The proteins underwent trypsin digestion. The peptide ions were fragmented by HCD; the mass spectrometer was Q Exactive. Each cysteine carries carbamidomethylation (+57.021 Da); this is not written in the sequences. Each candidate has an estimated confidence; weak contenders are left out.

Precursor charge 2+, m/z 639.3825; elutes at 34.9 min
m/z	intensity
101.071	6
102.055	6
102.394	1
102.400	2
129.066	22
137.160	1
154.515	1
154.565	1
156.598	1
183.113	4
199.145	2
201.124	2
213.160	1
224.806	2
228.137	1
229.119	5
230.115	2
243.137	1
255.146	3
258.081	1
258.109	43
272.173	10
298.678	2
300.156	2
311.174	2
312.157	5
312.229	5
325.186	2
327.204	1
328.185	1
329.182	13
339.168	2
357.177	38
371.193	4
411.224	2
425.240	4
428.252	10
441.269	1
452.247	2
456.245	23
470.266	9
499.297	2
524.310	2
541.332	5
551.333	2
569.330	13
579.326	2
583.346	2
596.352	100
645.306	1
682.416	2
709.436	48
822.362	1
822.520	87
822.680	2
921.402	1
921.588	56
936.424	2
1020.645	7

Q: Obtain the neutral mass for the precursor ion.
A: Result 1276.750 Da; calc: (m/z − 1.00728) × 2.

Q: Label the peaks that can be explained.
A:
mz,ion
272.173,y2
499.297,y5
596.352,y6
298.678,y6 2+
709.436,y7
822.520,y8
921.588,y9
129.066,b2
258.109,b3
357.177,b4
456.245,b5
569.330,b6
682.416,b7
255.146,y2-NH3
579.326,y6-NH3
339.168,b4-H2O
101.071,a2
230.115,a3
329.182,a4
428.252,a5
541.332,a6
199.145,internal-VV
201.124,internal-EV-CO
213.160,internal-VI
229.119,internal-EV
300.156,internal-AEV
312.229,internal-VVI
325.186,internal-PAGV
328.185,internal-EVV
441.269,internal-EVVI
102.055,Imm-E

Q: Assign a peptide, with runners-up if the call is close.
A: GAEVVIIPAGVPR, probability 99%

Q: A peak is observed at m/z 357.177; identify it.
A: Identity of m/z 357.177: b4 - the first 4 residues (GAEV), charge 1+.